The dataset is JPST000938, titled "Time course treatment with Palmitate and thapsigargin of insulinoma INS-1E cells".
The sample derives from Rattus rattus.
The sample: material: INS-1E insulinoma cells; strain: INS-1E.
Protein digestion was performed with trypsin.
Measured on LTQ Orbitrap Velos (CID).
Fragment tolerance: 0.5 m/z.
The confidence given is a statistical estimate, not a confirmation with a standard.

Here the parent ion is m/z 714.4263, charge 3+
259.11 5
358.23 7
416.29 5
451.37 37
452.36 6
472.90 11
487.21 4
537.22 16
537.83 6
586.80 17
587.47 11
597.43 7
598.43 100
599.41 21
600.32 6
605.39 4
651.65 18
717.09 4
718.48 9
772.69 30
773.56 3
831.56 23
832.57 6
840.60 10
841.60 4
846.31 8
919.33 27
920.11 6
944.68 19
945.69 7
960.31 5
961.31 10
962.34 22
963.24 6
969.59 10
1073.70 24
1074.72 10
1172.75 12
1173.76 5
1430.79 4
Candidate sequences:
* (+304.21)-AQTLLLEVEEIFK(+304.21) [0.99]
Calculated monoisotopic mass: 2140.2605 Da
Precursor error: -1.6 ppm
Share of listed intensity explained: 72%
Backbone bonds with an ion: 10 of 12
Protein: Ectonucleoside triphosphate diphosphohydrolase 5 (Entpd5, Q6P6S9)
Residues: 140-152
Order not shown by the fragments: A1-T3
Peaks accounted for:
259.11 5 none
358.23 7 none
416.29 5 b5^2+
451.37 37 y1
452.36 6 y1 isotope
472.90 11 b6^2+
487.21 4 none
537.22 16 b7^2+
537.83 6 none
586.80 17 b8^2+
587.47 11 none
597.43 7 none
598.43 100 y2
599.41 21 none
600.32 6 none
605.39 4 b3
651.65 18 b9^2+
717.09 4 none
718.48 9 b4
772.69 30 b11^2+
773.56 3 none
831.56 23 b5
832.57 6 b5 isotope
840.60 10 y4
841.60 4 y4 isotope
846.31 8 b12^2+
919.33 27 none
920.11 6 none
944.68 19 b6
945.69 7 b6 isotope
960.31 5 none
961.31 10 none
962.34 22 none
963.24 6 none
969.59 10 y5
1073.70 24 b7
1074.72 10 b7 isotope
1172.75 12 b8
1173.76 5 b8 isotope
1430.79 4 b10